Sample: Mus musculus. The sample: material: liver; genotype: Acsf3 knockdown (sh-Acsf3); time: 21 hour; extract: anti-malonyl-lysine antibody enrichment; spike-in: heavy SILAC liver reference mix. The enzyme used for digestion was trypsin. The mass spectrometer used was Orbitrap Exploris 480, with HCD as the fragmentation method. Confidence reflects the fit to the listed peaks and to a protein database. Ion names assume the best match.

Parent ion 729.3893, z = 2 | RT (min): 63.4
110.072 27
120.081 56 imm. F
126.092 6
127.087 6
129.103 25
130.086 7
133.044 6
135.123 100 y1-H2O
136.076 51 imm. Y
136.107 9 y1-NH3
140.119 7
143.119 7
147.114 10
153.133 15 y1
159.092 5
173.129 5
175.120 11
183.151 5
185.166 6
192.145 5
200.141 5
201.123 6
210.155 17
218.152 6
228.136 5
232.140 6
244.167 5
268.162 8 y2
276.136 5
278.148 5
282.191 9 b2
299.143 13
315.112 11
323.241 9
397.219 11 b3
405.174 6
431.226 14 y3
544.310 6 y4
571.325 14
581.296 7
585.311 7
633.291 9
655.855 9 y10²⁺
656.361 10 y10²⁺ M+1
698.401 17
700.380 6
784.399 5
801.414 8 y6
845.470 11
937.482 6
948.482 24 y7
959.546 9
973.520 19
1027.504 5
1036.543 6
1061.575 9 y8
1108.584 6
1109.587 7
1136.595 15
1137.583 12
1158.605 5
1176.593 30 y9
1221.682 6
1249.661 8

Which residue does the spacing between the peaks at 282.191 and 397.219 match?
The match is aspartate (D): gap 115.028, residue mass 115.027.

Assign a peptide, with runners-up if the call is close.
FK[+6.0201]DIFQEIYDK[+6.0201] (0.99)

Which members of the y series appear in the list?
y1, y2, y3, y4, y6, y7, y8, y9 and y10.

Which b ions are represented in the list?
b2 and b3.

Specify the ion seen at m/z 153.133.
m/z 153.133 represents y1, namely the last residue (K), charge 1+.